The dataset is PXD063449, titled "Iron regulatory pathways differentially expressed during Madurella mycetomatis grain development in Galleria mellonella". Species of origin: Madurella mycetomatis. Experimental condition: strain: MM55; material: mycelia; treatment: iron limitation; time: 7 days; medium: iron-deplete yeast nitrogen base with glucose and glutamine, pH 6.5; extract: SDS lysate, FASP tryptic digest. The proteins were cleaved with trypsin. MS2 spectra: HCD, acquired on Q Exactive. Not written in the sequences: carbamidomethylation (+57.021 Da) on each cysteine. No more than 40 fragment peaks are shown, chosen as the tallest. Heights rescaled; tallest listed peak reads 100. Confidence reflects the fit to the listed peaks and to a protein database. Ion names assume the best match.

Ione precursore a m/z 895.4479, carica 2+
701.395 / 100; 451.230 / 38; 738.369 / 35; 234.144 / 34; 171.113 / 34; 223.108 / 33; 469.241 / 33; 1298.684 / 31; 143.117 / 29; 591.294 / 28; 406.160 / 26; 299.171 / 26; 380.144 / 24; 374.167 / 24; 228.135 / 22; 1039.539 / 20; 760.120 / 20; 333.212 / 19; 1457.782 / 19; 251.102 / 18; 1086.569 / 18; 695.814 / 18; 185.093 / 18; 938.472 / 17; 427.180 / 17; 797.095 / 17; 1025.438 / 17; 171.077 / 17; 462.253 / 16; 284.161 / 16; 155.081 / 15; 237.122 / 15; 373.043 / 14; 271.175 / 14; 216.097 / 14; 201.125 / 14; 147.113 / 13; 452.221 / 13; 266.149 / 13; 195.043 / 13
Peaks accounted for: y1 +K at 147.11; y2 +S at 234.14; y3 +V at 333.21; y4 +E at 462.25; y5 +E at 591.29; y6 +F at 738.37; y8 +TV at 938.47; y9 +T at 1039.54; b2 +GL at 171.11; b3 +G at 228.14; b6-H2O at 469.24; a2 at 143.12; internal FEE at 406.16
Top hit: GLGSTATYTTVFEEVSK (prob. 99%)
Modifications: none; Elemental formula: C79H124N18O29; Theoretical neutral mass: 1788.8782 Da; Explained intensity: 35%; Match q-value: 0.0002; Protein: Methylsterol monooxygenase (MMYC01_204814, A0A175W6F8); Observed mass: 1788.881 Da; Termini: one end was not made by the enzyme